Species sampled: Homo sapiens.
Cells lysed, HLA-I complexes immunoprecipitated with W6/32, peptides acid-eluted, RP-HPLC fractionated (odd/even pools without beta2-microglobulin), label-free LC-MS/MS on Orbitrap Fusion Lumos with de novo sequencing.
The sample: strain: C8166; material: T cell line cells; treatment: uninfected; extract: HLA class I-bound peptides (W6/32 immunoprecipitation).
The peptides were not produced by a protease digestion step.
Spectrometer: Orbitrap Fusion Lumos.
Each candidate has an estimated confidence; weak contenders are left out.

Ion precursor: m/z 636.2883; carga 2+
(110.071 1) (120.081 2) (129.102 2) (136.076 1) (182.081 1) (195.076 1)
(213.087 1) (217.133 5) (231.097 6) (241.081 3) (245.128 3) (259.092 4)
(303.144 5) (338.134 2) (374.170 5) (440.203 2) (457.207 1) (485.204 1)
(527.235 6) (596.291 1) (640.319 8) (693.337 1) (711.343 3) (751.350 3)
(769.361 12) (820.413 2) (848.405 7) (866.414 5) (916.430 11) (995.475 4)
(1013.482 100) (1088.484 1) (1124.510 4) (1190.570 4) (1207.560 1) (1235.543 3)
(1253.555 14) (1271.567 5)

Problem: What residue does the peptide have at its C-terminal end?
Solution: Phenylalanine, written F.

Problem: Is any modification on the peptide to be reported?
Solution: Negative.

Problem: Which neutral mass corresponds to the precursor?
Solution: 1270.562 Da = 2 × (m/z − 1.00728).

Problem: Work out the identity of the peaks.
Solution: 303.144 -> y2+ +HF, 440.203 -> y3+ +H, 527.235 -> y4+ +S, 640.319 -> y5+ +L, 769.361 -> y6+ +E, 916.430 -> y7+ +F, 1013.482 -> y8+ +P, 259.092 -> b2+ +EE, 751.350 -> y6-H2O+, 995.475 -> y8-H2O+, 1124.510 -> y9-H2O+, 241.081 -> b2-H2O+, 338.134 -> b3-H2O+, 485.204 -> b4-H2O+, 1088.484 -> b9-H2O+, 231.097 -> a2+, 1271.567 -> parent+, 217.133 -> internal-PF-CO, 245.128 -> internal-PF, 374.170 -> internal-EPF, 711.343 -> internal-PFELSH, 110.071 -> imm. H, 120.081 -> imm. F

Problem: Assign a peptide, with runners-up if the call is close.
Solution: EEPFELSHHF (99%)